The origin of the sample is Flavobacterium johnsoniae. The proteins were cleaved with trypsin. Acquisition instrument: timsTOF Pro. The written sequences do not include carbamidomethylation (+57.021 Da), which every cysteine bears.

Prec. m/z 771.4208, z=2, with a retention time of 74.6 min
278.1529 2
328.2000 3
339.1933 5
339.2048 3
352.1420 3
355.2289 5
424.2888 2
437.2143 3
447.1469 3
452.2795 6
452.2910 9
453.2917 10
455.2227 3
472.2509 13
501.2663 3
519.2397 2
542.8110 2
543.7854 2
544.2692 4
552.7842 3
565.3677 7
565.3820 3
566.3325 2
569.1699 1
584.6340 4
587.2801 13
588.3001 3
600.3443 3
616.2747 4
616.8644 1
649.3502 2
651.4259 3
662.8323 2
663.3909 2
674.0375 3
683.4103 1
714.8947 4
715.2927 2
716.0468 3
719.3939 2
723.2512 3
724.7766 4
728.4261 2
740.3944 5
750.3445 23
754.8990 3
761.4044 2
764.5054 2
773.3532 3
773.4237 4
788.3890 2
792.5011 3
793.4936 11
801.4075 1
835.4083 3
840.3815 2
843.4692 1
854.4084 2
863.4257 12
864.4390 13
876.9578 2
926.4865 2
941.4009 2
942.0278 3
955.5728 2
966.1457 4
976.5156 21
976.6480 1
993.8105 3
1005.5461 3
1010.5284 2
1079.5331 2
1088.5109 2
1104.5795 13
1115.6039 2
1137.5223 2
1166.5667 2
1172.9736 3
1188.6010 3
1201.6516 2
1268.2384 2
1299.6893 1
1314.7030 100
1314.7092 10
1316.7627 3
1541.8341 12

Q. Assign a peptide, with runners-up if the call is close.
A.
1) NIPIQILYDPAER (99%)

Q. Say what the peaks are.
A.
y4+: 472.2509
y5+: 587.2801
y6+: 750.3445
y7+: 863.4257
y8+: 976.5156
y9+: 1104.5795
y9++: 552.7842
y11+: 1314.7030
b5+: 566.3325
b7+: 792.5011
b8+: 955.5728
y4-NH3+: 455.2227
y9-H2O++: 543.7854
y9-NH3++: 544.2692
y11-NH3++: 649.3502
a7+: 764.5054
prec+: 1541.8341
int(PIQ): 339.2048
int(IPIQ): 452.2910